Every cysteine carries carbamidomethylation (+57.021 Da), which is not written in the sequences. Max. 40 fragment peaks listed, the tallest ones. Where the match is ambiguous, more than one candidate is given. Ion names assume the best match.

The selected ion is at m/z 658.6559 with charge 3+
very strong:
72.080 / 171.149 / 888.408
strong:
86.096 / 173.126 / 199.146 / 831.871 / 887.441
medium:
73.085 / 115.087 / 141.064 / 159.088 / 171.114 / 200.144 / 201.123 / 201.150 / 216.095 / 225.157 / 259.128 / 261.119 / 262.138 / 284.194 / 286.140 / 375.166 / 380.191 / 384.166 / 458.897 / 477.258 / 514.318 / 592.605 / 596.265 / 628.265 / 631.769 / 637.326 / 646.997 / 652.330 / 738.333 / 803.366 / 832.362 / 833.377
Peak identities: 262.14: y2; 477.26: y4; 803.37: y14 2+; 831.87: y15 2+; 888.41: y16 2+; 199.15: b2; 738.33: y6-NH3; 171.15: a2; 171.11: IG internal; 286.14: DVA internal; 72.08: immonium V; 86.10: immonium L/I; 73.09: immonium V M+1
Assignment: VVIGMDVAASEFYDSKDK, moderate, 70%

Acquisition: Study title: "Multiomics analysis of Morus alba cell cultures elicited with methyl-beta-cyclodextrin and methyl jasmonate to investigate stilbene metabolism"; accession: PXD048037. organism=Morus alba. Experimental condition: material: suspension culture cells; extract: total protein, phenol extraction, tryptic digest; time: 24 h. Proteolysis was carried out with trypsin. Acquired on 6550 iFunnel Q-TOF LC/MS with CID.